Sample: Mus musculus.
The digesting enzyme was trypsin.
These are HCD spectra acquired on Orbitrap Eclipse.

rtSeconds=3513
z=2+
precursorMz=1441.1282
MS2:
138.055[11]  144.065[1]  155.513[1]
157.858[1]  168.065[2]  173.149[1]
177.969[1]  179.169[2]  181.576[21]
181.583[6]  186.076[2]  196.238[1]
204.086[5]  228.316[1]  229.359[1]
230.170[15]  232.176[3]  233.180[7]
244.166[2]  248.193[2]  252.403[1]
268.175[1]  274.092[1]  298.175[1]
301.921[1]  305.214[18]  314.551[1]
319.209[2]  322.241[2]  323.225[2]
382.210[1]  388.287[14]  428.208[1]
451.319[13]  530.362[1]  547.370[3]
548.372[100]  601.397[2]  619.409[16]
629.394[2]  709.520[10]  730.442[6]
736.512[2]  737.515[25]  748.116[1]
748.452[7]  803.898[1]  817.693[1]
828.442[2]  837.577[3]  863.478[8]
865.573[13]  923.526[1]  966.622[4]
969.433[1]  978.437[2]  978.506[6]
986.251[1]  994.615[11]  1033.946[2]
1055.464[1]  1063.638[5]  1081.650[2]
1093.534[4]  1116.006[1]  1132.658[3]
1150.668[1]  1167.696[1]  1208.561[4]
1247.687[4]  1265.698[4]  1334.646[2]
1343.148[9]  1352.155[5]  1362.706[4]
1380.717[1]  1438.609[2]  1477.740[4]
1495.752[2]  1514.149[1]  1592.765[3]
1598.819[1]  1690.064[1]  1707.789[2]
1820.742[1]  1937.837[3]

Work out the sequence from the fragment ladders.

The precursor, m/z 1441.1282 with charge state 2+, has neutral mass 2880.242 Da.

y series, C-terminal residue first, counted from water plus a proton (19.018):
y1 451.319: +432.301 = K(+304.21)
y2 548.372: +97.053 = P
y3 619.409: +71.037 = A
y4 748.452: +129.043 = E
y5 863.478: +115.026 = D
y6 978.506: +115.028 = D
y7 1093.534: +115.028 = D
y8 1208.561: +115.027 = D
y10 1438.609: +230.048 = possibly D + D
Delta (MH+ - last y): 1442.64 = a gap, left open

The b-ion series, read from the N-terminus, with a start of 1.007 (one proton):
b1 737.515: +736.508 = K(+304.21) with the terminal +304.21
b2 865.573: +128.058 = Q
b3 994.615: +129.042 = E

Joining the ladders at b 994.615 and y 1438.609: 449.03 = a gap, left open

So far the sequence reads [TMTpro]-K[TMTpro]QE[gap 449.03][gap 230.048]DDDDEAPK[TMTpro], with masses in place of the unread parts.

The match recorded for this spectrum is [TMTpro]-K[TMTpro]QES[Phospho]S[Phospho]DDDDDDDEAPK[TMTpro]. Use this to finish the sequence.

449.03 Da is S[Phospho]S[Phospho]D, whose residues add up to 449.024.
230.048 Da is DD, whose residues add up to 230.054.
Calculated mass 2880.241 Da; observed 2880.242 Da.

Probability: 0.99
Peaks accounted for:
mz,ion
305.214,whole tag
451.319,y1
530.362,y2-H2O
548.372,y2
601.397,y3-H2O
619.409,y3
709.520,a1
730.442,y4-H2O
737.515,b1
748.452,y4
837.577,a2
863.478,y5
865.573,b2
966.622,a3
978.506,y6
994.615,b3
1063.638,b4-H3PO4
1093.534,y7
1208.561,y8
1438.609,y10